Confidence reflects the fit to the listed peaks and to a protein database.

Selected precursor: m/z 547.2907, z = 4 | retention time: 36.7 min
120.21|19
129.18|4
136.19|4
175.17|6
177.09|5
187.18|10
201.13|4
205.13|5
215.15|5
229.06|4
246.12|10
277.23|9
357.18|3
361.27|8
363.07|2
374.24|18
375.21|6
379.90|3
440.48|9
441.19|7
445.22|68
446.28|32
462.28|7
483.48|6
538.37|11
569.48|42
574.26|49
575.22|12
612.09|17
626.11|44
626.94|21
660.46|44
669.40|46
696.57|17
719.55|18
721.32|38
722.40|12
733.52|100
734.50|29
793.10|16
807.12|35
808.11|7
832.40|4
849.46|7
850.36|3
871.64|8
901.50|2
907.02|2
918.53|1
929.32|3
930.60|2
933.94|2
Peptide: VDVRPATRQNLSQFEAQAR 99%
Modifications: none
Formula: C92H152N32O30
Mass error: -0.7 ppm
Protein match: Cleavage and polyadenylation specificity factor subunit 7 (Cpsf7, Q8BTV2)
Position in protein: 155-173
Stretches of unproven order: V3-N10
Annotation: 175.17 y1, 246.12 y2, 374.24 y3, 445.22 y4, 574.26 y5, 721.32 y6, 849.46 y7, 696.57 y18³⁺, 215.15 b2, 569.48 b10²⁺, 626.11 b11²⁺, 669.40 b12²⁺, 733.52 b13²⁺, 807.12 b14²⁺, 538.37 b14³⁺, 871.64 b15²⁺, 229.06 y2-NH3, 357.18 y3-NH3, 832.40 y7-NH3, 660.46 b12-H2O²⁺, 361.27 y6²⁺ or b7-H2O²⁺, 120.21 Imm-F, 375.21 y3+i, 575.22 y5+i, 722.40 y6+i, 850.36 y7+i

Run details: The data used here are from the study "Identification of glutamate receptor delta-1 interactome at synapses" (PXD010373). Sample: Mus musculus. Experimental condition: strain: Swiss; material: brain synaptic membrane fraction; time: postnatal day 15; extract: immunoprecipitation, on-bead tryptic digest. Enzyme: trypsin. The measurements used Orbitrap Fusion Lumos as the mass spectrometer and HCD for fragmentation. MS2 resolution: low (0.5 m/z tolerance).